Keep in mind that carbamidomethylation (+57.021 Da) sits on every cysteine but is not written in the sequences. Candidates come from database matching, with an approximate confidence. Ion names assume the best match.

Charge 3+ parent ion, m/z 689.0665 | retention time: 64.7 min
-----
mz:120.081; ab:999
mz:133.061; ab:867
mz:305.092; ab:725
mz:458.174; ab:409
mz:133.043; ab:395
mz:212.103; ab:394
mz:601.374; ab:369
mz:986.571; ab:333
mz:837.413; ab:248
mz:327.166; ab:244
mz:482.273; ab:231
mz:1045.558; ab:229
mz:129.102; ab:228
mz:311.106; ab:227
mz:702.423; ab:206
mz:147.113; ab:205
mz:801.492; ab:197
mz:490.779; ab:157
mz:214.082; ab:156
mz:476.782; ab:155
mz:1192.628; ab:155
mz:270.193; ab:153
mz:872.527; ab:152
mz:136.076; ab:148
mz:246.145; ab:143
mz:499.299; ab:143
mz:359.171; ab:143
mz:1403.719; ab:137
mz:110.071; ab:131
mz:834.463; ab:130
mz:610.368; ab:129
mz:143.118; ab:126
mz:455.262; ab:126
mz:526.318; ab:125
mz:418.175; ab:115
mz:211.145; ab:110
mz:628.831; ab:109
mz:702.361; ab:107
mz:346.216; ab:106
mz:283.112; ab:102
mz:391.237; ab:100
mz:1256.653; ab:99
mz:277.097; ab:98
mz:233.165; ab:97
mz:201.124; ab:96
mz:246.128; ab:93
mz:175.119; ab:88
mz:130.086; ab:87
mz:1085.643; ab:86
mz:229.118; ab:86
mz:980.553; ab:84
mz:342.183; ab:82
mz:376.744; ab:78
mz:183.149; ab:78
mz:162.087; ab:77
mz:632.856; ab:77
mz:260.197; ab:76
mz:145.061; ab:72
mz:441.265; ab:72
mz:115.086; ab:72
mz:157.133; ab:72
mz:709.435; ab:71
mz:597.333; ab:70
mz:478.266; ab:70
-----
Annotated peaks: 147.113 [y1 +K] | 260.197 [y2 +I] | 391.237 [y3 +M] | 601.374 [y5 +PL] | 702.423 [y6 +T] | 801.492 [y7 +V] | 872.527 [y8 +A] | 986.571 [y9 +N] | 1085.643 [y10 +V] | 270.193 [b2 +RI] | 482.273 [b4 +PD] | 610.368 [b5 +K] | 709.435 [b6 +V] | 455.262 [b8++ +EA] | 980.553 [b9 +A] | 490.779 [b9++] | 597.333 [b11++ +VN] | 632.856 [b12++ +A] | 129.102 [y1-H2O] | 130.086 [y1-NH3] | 175.119 [b3-H2O++] | 346.216 [b6-H2O++] | 342.183 [int(PLM)]
Proposed sequence: RIPDKVEAAVNAVTPLMIK - 0.99
Formula: C92H161N25O26S
Monoisotopic mass: 2064.1765 Da
Explained intensity: 30%
Backbone bonds with an ion: 14 of 18
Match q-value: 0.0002
Precursor neutral mass: 2064.178 Da

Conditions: Proteins were cut into peptides with trypsin. Instrument used: Orbitrap Exploris 480. Fragmentation used: HCD.